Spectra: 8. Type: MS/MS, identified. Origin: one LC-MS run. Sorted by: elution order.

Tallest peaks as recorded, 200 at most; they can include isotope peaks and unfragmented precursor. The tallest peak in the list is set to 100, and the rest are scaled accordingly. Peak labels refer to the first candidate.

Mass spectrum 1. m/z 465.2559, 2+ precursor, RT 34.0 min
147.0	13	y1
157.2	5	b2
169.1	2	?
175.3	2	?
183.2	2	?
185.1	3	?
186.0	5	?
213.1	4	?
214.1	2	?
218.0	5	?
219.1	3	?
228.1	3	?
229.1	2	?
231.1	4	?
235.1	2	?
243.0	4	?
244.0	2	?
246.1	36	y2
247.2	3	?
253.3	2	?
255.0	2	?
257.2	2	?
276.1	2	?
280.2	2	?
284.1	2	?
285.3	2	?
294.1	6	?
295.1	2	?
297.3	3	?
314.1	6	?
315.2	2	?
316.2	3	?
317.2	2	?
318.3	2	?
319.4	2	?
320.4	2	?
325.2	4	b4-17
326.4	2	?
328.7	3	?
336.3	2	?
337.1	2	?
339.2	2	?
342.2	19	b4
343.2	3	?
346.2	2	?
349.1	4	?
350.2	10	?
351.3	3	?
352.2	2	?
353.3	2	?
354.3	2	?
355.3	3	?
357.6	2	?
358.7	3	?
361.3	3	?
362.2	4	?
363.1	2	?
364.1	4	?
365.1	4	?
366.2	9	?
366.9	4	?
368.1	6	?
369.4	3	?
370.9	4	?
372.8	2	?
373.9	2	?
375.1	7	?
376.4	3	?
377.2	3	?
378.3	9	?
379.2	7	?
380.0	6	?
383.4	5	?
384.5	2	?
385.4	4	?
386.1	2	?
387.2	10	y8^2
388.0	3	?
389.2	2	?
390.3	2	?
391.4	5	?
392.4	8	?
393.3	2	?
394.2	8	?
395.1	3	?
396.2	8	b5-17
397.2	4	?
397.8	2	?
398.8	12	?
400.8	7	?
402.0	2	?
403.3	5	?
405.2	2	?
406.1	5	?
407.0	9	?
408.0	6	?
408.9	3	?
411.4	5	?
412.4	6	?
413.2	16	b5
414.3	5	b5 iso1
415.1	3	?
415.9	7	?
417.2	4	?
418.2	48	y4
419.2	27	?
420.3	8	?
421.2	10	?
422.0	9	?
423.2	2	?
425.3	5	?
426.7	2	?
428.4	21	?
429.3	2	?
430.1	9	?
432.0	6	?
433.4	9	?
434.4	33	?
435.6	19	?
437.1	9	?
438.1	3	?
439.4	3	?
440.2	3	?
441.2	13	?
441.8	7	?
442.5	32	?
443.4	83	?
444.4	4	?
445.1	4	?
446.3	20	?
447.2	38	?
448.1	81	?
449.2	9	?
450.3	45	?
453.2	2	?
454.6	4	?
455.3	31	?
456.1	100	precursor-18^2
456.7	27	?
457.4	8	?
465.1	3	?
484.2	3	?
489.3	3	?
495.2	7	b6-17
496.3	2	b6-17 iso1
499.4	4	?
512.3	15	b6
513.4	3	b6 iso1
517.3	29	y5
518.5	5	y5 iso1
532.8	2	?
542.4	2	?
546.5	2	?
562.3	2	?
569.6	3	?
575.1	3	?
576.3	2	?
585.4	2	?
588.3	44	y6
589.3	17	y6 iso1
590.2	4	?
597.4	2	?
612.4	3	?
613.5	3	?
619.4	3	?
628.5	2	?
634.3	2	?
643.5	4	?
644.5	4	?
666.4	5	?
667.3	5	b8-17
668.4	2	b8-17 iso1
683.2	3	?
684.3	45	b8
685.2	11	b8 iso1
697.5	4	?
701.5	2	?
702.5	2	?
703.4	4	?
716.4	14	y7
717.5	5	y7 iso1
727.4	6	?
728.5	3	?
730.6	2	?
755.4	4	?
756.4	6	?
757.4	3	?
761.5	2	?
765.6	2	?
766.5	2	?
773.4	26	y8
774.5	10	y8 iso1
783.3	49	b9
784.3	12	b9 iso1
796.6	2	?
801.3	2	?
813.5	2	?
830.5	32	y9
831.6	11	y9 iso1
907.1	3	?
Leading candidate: VGGQAVGDVK, very high
Formula: C39H68N12O14; Precursor error: -0.6 ppm; Source protein: Alpha-2-macroglobulin (MXAN_2417, Q1D9N6); Species: Myxococcus xanthus; Order not shown by the fragments: G7-D8

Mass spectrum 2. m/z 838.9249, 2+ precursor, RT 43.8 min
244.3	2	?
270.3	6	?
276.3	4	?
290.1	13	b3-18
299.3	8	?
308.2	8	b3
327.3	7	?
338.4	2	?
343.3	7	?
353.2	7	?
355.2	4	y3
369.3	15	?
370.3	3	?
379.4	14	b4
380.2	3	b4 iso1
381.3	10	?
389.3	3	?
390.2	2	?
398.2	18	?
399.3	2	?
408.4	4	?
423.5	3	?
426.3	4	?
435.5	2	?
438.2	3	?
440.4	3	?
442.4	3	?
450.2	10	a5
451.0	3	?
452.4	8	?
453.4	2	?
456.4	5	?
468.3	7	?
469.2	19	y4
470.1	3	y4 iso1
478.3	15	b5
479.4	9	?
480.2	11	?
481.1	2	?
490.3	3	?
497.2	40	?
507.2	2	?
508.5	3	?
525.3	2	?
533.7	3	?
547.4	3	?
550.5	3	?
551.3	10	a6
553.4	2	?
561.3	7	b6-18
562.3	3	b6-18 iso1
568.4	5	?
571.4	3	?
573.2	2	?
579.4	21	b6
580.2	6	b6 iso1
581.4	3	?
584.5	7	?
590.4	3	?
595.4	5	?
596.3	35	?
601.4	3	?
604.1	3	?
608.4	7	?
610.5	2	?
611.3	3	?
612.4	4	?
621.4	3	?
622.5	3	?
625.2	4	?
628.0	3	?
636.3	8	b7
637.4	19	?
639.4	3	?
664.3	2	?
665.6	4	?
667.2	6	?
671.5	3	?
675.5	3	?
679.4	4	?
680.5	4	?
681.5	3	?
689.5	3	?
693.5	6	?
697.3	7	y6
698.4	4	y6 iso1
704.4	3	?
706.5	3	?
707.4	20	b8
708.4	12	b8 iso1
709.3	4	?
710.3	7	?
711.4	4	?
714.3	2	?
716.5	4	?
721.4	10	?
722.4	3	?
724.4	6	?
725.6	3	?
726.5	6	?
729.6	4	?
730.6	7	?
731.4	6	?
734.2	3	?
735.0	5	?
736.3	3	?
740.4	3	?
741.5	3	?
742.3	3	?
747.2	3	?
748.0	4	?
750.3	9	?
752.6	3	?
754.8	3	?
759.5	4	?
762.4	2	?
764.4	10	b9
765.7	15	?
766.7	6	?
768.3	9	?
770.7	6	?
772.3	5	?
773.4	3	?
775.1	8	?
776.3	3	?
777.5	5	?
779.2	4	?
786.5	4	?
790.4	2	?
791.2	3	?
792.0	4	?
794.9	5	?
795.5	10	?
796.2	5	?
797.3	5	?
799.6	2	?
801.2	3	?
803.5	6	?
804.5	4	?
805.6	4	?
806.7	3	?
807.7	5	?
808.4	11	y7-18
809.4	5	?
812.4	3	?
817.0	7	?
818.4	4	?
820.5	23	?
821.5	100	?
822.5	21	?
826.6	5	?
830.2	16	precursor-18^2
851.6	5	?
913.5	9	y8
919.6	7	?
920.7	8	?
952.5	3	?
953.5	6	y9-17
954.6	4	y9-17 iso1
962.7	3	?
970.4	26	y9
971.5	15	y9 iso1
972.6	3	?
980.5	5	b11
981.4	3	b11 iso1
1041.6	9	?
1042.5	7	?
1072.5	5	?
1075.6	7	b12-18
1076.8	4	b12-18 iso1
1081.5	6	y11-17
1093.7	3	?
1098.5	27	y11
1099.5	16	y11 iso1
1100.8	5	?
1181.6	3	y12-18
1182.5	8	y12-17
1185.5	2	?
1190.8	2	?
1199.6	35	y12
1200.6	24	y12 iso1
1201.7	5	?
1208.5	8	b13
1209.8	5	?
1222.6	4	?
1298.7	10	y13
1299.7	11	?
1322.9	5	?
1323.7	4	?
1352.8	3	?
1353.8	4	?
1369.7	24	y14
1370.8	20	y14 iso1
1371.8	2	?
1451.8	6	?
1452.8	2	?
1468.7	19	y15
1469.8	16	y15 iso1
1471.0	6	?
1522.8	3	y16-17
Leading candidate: HAVAVTGAGSELDNHAK, very high
Formula: C70H113N23O25; Precursor error: +4.4 ppm; Source protein: Glucose-6-phosphate isomerase (pgi, Q1CX51); Species: Myxococcus xanthus; Order not shown by the fragments: H1-A2, S10-E11, L12-D13, H15-K17

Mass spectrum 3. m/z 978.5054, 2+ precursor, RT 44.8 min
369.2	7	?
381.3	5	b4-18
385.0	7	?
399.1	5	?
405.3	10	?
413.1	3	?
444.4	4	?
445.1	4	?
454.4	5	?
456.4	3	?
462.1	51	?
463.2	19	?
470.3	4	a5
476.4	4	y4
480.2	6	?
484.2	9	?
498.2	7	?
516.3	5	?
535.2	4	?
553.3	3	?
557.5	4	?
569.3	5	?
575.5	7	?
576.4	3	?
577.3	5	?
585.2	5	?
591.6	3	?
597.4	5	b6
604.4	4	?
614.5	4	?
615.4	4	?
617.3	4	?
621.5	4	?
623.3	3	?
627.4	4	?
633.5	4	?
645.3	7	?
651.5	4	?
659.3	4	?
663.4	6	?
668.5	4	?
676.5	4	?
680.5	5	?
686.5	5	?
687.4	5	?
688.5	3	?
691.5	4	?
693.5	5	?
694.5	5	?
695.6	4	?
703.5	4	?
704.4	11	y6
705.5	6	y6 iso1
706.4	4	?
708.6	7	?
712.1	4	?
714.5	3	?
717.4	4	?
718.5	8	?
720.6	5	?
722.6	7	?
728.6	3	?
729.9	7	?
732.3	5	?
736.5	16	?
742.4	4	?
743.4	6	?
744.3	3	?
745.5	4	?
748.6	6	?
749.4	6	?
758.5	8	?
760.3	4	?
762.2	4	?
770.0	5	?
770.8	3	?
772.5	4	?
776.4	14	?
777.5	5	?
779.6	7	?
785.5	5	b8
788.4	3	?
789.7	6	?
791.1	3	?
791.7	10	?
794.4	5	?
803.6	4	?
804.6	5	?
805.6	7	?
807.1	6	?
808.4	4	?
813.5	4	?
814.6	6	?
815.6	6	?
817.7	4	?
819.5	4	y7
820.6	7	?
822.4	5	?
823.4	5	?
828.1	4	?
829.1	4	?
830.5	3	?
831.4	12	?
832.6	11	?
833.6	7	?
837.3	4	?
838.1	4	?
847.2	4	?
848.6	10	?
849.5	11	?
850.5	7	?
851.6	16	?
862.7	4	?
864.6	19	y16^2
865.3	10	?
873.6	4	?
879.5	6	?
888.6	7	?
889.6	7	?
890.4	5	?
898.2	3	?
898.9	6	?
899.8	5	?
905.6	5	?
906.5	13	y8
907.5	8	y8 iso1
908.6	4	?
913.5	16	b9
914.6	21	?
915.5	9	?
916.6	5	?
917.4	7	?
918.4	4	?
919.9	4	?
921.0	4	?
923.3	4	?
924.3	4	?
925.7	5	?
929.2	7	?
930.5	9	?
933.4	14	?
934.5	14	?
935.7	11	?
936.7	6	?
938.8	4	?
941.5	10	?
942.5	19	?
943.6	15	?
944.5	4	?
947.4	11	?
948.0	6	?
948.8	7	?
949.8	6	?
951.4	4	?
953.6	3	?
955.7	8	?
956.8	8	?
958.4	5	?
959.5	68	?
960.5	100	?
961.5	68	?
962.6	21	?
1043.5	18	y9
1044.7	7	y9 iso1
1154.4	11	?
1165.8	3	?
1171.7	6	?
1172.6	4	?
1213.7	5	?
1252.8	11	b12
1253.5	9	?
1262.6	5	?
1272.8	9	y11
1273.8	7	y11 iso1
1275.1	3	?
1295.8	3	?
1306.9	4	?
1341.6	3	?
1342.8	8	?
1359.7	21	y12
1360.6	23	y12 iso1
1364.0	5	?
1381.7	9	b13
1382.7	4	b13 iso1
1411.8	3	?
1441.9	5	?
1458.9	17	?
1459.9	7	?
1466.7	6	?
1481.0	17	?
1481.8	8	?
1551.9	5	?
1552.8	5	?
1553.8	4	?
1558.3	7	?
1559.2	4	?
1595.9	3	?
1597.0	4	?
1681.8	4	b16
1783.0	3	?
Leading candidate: IDAVVVSTQHSDEVSNKK, very high
Formula: C82H138N24O31; Precursor error: +0.1 ppm; Source protein: S-adenosylmethionine synthase (metK, Q1CY83); Species: Myxococcus xanthus; Order not shown by the fragments: I1-D2, A3-V6, S15-N16

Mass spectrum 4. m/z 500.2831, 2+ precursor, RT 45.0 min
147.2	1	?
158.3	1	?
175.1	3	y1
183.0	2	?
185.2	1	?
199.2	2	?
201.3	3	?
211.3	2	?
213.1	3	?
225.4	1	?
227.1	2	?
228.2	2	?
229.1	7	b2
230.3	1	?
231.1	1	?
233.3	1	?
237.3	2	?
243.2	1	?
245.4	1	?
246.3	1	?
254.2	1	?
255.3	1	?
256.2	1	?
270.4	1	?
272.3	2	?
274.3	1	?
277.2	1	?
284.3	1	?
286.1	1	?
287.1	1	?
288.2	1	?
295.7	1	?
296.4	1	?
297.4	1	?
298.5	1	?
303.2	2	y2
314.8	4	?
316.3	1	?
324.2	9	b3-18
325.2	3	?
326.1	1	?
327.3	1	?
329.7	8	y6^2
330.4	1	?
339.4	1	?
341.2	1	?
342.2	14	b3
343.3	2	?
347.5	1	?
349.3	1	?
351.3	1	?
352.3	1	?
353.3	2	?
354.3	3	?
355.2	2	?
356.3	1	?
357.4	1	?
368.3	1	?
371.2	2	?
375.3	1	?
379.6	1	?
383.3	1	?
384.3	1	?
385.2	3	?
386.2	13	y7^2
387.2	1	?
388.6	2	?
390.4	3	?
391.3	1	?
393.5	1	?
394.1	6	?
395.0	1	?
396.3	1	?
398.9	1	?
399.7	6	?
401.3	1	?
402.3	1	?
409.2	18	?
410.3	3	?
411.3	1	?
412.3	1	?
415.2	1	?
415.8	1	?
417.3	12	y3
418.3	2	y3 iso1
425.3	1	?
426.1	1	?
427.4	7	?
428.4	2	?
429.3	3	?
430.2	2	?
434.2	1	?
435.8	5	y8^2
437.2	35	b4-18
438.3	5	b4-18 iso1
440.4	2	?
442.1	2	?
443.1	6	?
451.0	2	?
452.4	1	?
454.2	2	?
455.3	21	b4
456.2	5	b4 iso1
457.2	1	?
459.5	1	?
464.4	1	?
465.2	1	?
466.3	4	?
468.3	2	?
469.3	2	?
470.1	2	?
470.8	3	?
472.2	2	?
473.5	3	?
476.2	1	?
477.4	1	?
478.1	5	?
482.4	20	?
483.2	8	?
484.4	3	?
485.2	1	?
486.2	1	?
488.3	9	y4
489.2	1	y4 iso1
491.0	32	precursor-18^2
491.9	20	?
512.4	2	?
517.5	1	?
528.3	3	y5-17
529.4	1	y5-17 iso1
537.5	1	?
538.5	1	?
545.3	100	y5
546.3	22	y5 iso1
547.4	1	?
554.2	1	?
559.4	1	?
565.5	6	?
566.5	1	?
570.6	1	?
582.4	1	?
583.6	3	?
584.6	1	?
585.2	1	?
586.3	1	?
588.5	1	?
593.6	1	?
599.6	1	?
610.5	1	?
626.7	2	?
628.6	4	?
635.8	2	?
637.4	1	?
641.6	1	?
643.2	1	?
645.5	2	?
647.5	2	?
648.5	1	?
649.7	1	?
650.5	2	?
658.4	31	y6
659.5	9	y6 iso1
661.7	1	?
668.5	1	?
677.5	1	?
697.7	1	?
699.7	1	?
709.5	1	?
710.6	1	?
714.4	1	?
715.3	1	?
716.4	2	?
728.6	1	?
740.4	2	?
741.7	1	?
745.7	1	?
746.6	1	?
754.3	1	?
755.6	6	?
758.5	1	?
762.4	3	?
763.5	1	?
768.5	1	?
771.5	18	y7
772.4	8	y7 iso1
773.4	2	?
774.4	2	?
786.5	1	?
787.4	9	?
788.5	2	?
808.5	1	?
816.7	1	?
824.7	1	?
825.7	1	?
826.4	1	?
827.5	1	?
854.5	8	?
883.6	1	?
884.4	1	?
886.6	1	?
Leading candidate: EVLIGANQR, very high
Formula: C42H74N14O14; Precursor error: +0.8 ppm; Source protein: TonB-dependent receptor (MXAN_4746, Q1D365); Species: Myxococcus xanthus; Order not shown by the fragments: none

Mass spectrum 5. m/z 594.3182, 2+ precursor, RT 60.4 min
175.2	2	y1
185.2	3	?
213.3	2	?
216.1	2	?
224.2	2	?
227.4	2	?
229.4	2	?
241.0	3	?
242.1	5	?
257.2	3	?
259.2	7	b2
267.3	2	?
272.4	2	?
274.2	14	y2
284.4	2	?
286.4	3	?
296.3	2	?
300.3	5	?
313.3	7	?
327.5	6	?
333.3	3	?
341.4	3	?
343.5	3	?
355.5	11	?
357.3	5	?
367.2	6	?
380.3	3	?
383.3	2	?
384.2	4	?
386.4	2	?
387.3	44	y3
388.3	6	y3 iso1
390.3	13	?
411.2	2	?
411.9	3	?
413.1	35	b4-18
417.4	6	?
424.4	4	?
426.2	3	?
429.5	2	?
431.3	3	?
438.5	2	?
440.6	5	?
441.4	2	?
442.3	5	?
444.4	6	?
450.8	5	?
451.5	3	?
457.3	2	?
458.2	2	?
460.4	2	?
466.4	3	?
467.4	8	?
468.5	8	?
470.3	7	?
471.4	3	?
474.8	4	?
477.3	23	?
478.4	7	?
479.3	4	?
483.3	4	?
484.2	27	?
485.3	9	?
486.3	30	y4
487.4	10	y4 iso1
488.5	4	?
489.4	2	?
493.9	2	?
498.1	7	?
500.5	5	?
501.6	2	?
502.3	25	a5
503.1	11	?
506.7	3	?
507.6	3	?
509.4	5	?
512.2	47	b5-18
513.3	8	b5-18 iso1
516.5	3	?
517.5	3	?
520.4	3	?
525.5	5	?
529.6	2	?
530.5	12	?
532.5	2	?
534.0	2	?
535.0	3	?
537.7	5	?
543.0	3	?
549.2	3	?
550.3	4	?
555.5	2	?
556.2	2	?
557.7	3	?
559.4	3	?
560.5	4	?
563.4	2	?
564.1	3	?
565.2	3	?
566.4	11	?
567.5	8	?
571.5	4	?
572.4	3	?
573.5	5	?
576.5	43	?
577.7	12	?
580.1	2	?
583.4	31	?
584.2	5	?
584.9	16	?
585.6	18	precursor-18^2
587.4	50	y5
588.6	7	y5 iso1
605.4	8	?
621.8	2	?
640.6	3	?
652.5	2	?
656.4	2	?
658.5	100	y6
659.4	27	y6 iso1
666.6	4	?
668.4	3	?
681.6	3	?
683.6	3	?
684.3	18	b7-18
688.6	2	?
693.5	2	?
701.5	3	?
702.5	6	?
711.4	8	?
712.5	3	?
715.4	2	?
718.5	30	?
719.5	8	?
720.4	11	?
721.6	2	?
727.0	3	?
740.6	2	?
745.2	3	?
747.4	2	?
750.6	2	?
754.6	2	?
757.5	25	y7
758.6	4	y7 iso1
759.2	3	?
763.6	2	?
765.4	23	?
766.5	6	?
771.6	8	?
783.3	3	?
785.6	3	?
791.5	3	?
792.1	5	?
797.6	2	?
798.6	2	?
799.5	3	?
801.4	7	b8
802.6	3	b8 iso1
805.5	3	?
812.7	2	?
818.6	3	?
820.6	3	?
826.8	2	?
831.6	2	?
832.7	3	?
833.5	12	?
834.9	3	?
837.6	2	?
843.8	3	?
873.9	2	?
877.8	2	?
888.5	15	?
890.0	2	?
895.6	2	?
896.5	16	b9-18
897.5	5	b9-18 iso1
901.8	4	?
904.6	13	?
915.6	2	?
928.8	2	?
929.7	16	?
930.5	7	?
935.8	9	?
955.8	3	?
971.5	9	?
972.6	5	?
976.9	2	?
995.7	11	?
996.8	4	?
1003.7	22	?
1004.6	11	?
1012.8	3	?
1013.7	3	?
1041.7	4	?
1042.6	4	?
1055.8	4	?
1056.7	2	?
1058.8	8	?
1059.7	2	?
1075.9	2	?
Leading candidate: EEGDVATVLVR, very high
Formula: C50H86N14O19; Precursor error: +2.1 ppm; Source protein: Lipoprotein (MXAN_5792, Q1D094); Species: Myxococcus xanthus; Order not shown by the fragments: G3-D4

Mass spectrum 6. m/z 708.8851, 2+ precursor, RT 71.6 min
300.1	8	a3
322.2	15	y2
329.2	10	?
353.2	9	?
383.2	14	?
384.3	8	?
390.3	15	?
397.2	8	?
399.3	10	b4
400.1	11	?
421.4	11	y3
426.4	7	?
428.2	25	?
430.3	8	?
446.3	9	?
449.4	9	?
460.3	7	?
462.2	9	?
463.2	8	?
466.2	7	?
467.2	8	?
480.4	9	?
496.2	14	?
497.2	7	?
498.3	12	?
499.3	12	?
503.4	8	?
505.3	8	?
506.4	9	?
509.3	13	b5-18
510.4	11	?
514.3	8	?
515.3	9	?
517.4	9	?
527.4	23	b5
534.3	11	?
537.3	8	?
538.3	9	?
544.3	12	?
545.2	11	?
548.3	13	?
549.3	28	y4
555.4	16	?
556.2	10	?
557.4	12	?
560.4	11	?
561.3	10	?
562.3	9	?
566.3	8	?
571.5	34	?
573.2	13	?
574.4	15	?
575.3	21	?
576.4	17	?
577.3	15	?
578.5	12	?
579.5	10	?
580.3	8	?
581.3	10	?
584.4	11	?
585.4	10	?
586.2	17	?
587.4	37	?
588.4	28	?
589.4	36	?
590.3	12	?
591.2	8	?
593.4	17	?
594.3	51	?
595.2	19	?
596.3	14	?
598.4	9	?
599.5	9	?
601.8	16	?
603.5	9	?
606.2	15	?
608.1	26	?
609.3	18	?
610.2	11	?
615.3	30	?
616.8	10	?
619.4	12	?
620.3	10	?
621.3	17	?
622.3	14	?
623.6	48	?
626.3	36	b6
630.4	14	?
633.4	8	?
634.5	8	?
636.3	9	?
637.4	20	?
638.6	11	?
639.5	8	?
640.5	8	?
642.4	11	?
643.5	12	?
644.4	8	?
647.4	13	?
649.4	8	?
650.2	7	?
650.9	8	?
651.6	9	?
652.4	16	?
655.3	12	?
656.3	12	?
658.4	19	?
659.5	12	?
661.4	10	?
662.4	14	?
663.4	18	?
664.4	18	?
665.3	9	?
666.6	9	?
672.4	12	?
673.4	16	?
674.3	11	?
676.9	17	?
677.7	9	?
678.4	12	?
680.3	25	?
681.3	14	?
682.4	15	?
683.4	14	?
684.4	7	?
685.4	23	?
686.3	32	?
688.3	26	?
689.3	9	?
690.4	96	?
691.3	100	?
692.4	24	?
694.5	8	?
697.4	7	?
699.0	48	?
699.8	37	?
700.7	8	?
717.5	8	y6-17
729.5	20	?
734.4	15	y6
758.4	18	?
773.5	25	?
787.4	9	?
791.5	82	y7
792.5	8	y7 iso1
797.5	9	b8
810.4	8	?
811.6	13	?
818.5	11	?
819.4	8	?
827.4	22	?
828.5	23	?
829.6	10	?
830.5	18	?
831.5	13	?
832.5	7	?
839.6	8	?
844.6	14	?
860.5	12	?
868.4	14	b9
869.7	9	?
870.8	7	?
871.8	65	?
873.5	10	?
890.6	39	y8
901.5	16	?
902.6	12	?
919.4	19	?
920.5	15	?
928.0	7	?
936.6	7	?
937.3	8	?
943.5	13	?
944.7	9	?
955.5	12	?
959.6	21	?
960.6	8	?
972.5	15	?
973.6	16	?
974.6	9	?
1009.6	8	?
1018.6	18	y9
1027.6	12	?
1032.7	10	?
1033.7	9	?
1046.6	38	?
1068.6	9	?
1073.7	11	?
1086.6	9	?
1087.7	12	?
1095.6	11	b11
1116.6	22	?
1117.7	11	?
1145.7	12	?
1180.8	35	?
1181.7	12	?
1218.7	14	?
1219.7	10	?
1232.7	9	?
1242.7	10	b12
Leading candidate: VDLAQVGNAQVFR, high
Formula: C62H101N19O19; Precursor error: +2.5 ppm; Source protein: Immunity MXAN-0049 protein domain-containing protein (MXAN_0118, Q1DG22); Species: Myxococcus xanthus; Order not shown by the fragments: V1-A4

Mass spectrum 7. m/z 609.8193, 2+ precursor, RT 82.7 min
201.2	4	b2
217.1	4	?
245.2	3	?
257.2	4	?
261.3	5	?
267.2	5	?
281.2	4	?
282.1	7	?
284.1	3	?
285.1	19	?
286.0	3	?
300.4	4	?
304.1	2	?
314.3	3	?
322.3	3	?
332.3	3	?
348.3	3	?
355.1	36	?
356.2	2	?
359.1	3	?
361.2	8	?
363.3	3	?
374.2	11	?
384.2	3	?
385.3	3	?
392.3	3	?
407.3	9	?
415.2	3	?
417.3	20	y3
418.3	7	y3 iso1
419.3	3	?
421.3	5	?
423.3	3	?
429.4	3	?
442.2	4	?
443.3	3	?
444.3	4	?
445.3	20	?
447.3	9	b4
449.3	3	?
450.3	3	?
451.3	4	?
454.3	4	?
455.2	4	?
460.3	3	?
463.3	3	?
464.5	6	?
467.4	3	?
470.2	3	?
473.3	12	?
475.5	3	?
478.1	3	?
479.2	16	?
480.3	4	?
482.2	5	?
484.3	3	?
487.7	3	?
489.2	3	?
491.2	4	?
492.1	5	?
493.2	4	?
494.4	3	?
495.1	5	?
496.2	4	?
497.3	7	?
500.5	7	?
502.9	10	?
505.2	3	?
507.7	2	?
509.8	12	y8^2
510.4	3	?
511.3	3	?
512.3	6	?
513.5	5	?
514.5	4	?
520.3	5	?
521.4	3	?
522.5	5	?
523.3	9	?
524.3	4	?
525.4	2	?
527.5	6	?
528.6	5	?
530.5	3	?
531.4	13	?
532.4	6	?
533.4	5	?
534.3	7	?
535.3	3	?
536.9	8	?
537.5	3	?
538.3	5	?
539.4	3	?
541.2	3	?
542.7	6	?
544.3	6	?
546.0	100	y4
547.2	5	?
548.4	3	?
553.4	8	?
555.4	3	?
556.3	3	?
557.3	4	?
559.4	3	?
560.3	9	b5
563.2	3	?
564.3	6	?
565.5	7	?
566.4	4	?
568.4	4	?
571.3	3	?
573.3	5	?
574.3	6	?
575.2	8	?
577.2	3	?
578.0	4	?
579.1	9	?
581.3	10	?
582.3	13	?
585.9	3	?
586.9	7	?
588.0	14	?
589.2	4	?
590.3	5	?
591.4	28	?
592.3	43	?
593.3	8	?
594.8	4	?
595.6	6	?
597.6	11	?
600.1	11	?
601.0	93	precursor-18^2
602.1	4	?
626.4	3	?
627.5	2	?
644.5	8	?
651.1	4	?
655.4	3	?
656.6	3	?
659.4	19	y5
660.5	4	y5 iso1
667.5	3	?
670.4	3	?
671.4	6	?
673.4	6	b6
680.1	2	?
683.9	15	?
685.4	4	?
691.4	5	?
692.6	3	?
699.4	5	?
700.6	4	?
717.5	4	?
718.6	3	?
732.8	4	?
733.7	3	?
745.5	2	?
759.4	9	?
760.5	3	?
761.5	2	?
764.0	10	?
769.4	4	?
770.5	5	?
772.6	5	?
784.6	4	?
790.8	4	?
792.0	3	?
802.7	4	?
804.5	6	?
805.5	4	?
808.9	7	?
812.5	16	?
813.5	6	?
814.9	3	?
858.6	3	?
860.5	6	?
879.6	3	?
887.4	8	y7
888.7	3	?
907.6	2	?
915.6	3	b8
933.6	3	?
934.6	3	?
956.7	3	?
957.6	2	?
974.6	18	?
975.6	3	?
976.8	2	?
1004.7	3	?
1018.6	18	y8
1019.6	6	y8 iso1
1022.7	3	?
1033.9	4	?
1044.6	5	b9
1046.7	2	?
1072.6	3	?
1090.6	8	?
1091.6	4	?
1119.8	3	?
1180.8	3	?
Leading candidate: VTMDLLELER, very high
Formula: C52H91N13O18S; Precursor error: -7.0 ppm; Source protein: histidine kinase (MXAN_6029, Q1CZK9); Species: Myxococcus xanthus; Order not shown by the fragments: V1-T2

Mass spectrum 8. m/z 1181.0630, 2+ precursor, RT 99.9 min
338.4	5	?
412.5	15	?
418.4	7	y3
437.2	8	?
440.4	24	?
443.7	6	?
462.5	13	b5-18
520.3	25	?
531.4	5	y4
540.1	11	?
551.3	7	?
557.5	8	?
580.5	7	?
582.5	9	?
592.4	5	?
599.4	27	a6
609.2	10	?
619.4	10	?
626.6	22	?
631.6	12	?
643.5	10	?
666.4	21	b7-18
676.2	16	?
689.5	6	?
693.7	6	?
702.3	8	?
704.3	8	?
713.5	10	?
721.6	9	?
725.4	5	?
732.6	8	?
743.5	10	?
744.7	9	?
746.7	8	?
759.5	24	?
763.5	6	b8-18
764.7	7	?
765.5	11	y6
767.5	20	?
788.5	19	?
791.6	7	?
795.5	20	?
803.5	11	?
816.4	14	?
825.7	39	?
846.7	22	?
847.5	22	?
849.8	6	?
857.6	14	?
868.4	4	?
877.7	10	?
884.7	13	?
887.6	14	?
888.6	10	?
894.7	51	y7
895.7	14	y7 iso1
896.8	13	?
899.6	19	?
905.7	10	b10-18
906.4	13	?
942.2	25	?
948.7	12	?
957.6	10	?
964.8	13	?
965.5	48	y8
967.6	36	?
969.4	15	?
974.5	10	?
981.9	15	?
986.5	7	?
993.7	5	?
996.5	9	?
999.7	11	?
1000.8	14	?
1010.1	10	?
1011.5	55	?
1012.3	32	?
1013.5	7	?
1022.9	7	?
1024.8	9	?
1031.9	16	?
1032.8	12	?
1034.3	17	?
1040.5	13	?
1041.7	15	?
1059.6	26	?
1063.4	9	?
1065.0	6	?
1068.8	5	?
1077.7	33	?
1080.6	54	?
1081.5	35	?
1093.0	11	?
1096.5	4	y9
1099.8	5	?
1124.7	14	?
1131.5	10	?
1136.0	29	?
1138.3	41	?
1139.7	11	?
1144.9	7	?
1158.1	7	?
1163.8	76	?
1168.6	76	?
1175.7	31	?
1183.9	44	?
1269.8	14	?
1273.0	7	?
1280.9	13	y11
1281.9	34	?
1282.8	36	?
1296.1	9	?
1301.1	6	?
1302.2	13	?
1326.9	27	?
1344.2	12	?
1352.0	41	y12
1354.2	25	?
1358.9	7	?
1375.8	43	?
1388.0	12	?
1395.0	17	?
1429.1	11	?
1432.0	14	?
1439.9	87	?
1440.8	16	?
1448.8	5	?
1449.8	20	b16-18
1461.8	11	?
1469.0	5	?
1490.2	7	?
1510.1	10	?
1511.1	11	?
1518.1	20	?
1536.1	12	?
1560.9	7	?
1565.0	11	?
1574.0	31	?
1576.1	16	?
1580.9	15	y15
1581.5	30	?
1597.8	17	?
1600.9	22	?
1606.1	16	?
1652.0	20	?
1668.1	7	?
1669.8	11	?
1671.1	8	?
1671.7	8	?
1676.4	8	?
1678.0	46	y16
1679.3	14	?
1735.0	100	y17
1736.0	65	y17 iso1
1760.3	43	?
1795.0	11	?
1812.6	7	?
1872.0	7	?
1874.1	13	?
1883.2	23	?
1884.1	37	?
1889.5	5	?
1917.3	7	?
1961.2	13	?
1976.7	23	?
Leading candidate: TGSAYFGPAASAIAMAESFLQDR, high
Formula: C104H157N27O34S; Precursor error: +0.3 ppm; Source protein: Malate dehydrogenase (mdh, Q6ZZC6); Species: Myxococcus xanthus; Order not shown by the fragments: T1-F6, A9-S11, I13-A14, S18-F19, Q21-R23

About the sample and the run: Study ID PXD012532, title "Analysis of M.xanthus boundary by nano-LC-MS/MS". Species sampled: Myxococcus xanthus DK 1622. Proteomics of Myxococcus xanthus colony boundaries formed between wild-type DK1622 and the incompatible immunity mutant ΔMXAN_0049 on agar plates. Cells from the boundary zone are compared with cells from non-boundary interaction zones (DK1622 against DK1622 and ΔMXAN_0049 against ΔMXAN_0049), with three biological replicates each. The sample: strain: DK1622; material: colony cells from interaction zone; medium: CTT agar (1.5%); pairing: wild type with wild type (non-boundary); genotype: wild type. The protease here was trypsin. Spectra from LTQ Orbitrap Velos, fragmentation method CID. MS2 resolution: low (0.5 m/z tolerance).